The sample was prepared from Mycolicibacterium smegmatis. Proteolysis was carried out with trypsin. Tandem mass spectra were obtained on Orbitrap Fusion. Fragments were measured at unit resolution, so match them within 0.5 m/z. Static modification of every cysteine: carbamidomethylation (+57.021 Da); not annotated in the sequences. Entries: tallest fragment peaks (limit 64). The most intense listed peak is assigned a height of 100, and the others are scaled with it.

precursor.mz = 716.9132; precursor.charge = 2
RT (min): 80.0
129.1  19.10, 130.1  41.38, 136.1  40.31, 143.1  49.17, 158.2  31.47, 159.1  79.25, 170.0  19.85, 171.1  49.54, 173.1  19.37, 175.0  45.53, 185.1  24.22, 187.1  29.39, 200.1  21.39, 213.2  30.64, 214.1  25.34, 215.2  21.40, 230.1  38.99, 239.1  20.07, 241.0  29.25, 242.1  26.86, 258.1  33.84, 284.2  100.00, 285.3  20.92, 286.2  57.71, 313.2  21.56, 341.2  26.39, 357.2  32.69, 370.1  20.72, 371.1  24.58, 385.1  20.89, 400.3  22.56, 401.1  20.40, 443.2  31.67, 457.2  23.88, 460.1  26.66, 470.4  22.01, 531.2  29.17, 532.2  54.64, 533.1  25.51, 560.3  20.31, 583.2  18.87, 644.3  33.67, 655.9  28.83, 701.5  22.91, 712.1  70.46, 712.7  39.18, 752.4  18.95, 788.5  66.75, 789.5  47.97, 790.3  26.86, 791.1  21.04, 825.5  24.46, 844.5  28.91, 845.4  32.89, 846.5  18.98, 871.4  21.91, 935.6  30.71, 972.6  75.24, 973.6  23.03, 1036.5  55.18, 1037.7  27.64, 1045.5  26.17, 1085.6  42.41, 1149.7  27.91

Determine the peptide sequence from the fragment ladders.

The precursor ion (m/z 716.9132, charge 2+) has a neutral mass of 1431.812 Da.

The y series is read from the C-terminus and starts from water plus a proton (19.018):
y1 175.0: +156.0 = R
y ion 531.2: +356.2 = an open gap
y ion 644.3: +113.1 = L/I
y ion 701.5: +57.2 = G
y ion 788.5: +87.0 = S
y ion 935.6: +147.1 = maybe F, or M(+15.99)
y ion 1036.5: +100.9 = T
y ion 1149.7: +113.2 = L/I
Subtract the last y ion from the whole peptide (MH+): 283.1 = perhaps P + W (order unknown)

From a start of one proton (1.007), the b ions read from the N-terminal end:
b2 171.1: +170.1 = perhaps A + V, or G + L/I (order unknown)
b3 284.2: +113.1 = L/I
b ion 973.6: +689.4 = an open gap

Between the cleavages of b 973.6 and y 531.2, by the precursor mass: 71.0 = A
Between the cleavages of b 973.6 and y 175.0, by the precursor mass: 285.2 = perhaps E + R, or V + W (order unknown)

So far the sequence reads [gap 170.1]LLT[gap 147.1]SGLA[gap 285.2]R, with masses in place of the unread parts. Read L as L or I.

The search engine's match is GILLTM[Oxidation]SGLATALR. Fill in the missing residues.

The gap of 170.1 is GI, calculated 170.106.
The gap of 147.1 is M[Oxidation], calculated 147.035.
The gap of 285.2 is TAL, calculated 285.169.
The peptide's calculated mass is 1431.812 Da.

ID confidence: firm
Marked peaks: a2 143.1 | b2 171.1 | y1 175.0 | b3 284.2 | y3-H2O 341.2 | a5 470.4 | y5 531.2 | y6 644.3 | y7 701.5 | y8 788.5 | y9 935.6 | b10 973.6 | y10 1036.5 | y10 M+1 1037.7 | y11 1149.7